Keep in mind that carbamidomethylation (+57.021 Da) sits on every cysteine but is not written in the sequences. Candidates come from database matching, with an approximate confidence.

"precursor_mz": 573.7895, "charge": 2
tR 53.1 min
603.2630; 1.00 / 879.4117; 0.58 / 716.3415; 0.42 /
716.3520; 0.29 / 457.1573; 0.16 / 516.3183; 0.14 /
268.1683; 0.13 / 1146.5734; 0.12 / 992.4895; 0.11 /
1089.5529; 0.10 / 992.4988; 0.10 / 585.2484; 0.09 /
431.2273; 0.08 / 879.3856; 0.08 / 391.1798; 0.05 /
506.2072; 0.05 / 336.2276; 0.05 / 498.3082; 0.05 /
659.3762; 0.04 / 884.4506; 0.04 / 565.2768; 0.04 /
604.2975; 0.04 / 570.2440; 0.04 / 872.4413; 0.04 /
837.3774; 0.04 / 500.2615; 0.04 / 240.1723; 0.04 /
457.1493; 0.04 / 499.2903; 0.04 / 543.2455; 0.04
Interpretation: GPLYLPDDEK
Posterior probability: 0.99
Close rivals: nothing close
Mass error: +3.5 ppm | Intensity explained: 70% | Residues whose order the peaks leave open: D8-K10
Matched peaks: y(3) +DEK = 391.1798, y(4) +D = 506.2072, y(5) +P = 603.2630, y(6) +L = 716.3415, y(7) +Y = 879.4117, y(8) +L = 992.4895, y(9) +P = 1089.5529, b(3) +GPL = 268.1683, b(4) +Y = 431.2273, y(5)-H2O = 585.2484, a(3) = 240.1723, precursor-NH3 2+ = 565.2768, internal PDDE = 457.1573

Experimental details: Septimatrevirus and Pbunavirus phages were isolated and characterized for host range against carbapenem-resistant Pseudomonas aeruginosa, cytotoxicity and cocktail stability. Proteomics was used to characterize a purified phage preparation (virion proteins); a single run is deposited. Proteolysis was carried out with trypsin. The peptides were measured on timsTOF HT.